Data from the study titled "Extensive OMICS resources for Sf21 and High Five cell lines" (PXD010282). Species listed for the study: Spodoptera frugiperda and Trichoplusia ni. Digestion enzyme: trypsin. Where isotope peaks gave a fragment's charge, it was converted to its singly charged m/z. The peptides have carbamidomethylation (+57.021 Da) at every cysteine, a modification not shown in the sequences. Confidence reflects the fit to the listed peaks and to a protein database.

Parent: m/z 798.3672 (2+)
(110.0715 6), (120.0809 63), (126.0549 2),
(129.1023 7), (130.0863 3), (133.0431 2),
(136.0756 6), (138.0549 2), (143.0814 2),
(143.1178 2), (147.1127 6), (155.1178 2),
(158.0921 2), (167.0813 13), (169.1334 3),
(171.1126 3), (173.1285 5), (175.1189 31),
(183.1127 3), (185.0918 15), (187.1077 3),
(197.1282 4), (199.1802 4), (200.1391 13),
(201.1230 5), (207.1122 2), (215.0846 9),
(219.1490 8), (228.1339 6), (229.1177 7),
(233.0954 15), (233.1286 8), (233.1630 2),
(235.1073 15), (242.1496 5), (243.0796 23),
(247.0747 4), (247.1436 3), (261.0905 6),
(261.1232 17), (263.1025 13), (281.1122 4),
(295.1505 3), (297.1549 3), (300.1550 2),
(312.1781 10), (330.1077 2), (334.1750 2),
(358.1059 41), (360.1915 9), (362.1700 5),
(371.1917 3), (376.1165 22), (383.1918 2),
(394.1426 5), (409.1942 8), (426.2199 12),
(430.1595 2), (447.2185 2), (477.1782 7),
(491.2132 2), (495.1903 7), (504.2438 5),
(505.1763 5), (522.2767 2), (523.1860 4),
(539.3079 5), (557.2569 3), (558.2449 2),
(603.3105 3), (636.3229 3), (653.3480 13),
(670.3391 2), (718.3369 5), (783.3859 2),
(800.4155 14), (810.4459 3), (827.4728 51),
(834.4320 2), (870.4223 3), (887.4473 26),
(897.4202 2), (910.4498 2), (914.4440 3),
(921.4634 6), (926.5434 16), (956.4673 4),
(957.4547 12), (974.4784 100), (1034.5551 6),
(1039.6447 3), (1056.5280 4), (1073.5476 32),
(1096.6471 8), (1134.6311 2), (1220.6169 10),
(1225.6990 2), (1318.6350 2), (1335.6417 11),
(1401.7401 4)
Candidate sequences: {"EMDFVSSFNINHR": 0.99}
Modified residues: none
Molecular formula: C69H102N20O22S
Monoisotopic mass: 1594.7198 Da
Precursor error: +0.0 ppm
Explained intensity: 65%
Bond coverage: 11 of 12
Protein match: Aldo-keto reductase AKR2E4-like (LOC118274800, A0A2H1V815)
Residues the ladder does not order: E1-M2
Labelled peaks:
y8 974.4784
Imm-F 120.0809
b3-H2O 358.1059
y9 1073.5476
y1 175.1189
y7 887.4473
b2-H2O 243.0796
b3 376.1165
a2 233.0954
internal-SF 235.1073
y6 800.4155
internal-DF 263.1025
internal-NI-CO 200.1391
y5 653.3480
y8-NH3 957.4547
y3 426.2199
y11 1335.6417
y2 312.1781
y10 1220.6169
internal-FV-CO 219.1490
y3-NH3 409.1942
a4 495.1903
internal-NI 228.1339
Imm-H 110.0715
b2 261.0905
internal-MDF 394.1426
b4-H2O 505.1763
internal-DFV 362.1700
y4 539.3079
internal-MD 247.0747
y9-NH3 1056.5280
b4 523.1860
y8-H2O 956.4673
internal-VS 187.1077
y2-NH3 295.1505
internal-FV 247.1436
y7-NH3 870.4223
y5-NH3 636.3229
y1-NH3 158.0921
internal-FVS 334.1750
y4-NH3 522.2767
y6-NH3 783.3859
internal-SF-CO 207.1122